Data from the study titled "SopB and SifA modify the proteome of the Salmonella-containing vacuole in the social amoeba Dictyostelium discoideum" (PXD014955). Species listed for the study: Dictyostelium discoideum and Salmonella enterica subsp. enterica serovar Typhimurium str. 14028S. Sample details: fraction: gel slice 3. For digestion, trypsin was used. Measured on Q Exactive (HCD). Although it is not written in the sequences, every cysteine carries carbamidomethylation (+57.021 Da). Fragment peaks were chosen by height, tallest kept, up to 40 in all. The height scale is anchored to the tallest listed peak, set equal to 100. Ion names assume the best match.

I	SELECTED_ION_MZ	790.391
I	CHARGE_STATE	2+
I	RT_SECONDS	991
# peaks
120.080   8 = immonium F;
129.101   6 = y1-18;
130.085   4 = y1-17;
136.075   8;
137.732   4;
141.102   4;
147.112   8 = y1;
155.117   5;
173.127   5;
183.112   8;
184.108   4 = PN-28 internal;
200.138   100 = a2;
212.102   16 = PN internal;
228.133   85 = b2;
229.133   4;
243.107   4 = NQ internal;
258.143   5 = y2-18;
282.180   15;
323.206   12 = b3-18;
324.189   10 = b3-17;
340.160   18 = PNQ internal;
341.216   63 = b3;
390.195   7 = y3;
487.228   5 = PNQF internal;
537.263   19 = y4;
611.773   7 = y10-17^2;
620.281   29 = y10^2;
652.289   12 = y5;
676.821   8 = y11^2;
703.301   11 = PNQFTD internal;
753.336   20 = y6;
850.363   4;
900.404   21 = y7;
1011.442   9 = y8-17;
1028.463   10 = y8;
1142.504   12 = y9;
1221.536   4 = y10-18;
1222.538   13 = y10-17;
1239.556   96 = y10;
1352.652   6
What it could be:
1. NLLPNQFTDFNEK	confident, 99%
Modified residues: none
Formula: C71H106N18O23
Calculated mass: 1578.7678 Da
Explained intensity: 91%
Backbone bonds with an ion: 10 of 12
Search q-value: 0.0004
Protein match: Glycoprotein 130 (gp130, Q95US4)
Stretches of unproven order: N1-L2, N11-E12